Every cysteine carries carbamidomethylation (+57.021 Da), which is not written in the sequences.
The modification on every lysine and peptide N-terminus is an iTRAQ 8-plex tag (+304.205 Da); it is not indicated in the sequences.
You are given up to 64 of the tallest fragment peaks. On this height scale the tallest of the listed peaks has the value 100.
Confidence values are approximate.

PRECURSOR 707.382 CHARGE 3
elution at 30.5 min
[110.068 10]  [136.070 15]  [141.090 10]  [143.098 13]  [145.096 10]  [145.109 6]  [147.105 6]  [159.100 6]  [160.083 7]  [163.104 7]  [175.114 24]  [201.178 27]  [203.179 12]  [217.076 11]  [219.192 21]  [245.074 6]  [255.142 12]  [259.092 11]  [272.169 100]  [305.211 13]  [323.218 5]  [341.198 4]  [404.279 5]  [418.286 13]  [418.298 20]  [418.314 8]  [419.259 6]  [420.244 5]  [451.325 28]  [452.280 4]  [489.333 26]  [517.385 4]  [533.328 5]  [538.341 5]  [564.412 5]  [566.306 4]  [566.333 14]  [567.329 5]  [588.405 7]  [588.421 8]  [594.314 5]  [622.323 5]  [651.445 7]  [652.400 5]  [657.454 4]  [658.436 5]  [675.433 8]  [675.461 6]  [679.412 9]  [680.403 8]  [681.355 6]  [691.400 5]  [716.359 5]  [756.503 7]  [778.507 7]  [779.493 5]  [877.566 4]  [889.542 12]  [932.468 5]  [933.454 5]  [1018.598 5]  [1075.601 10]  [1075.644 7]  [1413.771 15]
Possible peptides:
* LAVSVDEGISEESIDPR: 99%
Modified residues: only the fixed ones
Formula: C83[13C]7H150N23[15N]O34
Monoisotopic mass: 2119.0951 Da
Intensity explained: 31%
Peak annotations:
- 255.142: y2-NH3
- 272.169: y2
- 418.298: b1
- 489.333: b2
- 588.405: b3
- 675.433: b4
- 716.359: y6
- 756.503: b5-H2O
- 889.542: b6
- 1075.601: b8

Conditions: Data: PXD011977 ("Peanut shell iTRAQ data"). Organism of origin: Arachis hypogaea. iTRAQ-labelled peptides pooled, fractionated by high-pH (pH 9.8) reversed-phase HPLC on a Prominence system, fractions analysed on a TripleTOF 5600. Recorded for this sample: run type: fraction series; material: shell; extract: high-pH reversed-phase peptide fraction; itraq channels: mixed treatment conditions. The proteins were cleaved with trypsin. Instrument: TripleTOF 5600.